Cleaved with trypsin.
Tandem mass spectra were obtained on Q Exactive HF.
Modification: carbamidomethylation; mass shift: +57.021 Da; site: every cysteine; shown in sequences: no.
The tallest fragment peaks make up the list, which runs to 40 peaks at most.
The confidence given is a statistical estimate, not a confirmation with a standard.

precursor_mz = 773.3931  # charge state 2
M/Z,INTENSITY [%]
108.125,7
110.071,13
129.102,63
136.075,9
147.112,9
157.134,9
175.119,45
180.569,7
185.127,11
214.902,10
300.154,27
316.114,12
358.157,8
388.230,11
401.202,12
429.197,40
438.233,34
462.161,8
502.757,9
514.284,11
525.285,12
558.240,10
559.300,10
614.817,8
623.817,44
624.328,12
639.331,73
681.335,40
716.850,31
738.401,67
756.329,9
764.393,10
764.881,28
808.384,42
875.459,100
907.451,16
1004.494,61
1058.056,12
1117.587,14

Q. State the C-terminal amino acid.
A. R, that is, arginine.

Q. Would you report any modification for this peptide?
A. No reportable modification.

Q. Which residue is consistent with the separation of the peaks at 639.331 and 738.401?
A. The gap is 99.070, which matches valine (V), residue mass 99.068.

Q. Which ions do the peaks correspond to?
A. y7 = 875.459, y5 = 639.331, y6 = 738.401, y8 = 1004.494, y1 = 175.119, y10^2 = 623.817, b7 = 808.384, b4 = 429.197, y11^2 = 681.335, y7^2 = 438.233, y12^2 = 716.850, p-17^2 = 764.881, b3 = 300.154, b8 = 907.451, y9 = 1117.587, imm(H) = 110.071, y4 = 525.285, int. ADE = 316.114, a4 = 401.202, y3 = 388.230, b2 = 185.127, y9^2 = 559.300, p-18^2 = 764.393, a2 = 157.134, y8^2 = 502.757, y10-18^2 = 614.817

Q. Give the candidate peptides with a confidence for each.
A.
1. IADELEHVNHNVR - 99%

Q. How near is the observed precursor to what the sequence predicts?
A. Against the calculated m/z of 773.3921, the error is +1.4 ppm.

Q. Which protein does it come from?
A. EF-hand domain-containing protein (100115765, A0A7M7ITB2), residues 83 to 95.

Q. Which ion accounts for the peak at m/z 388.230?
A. m/z 388.230 is y3: the last 3 residues (NVR), charge 1+.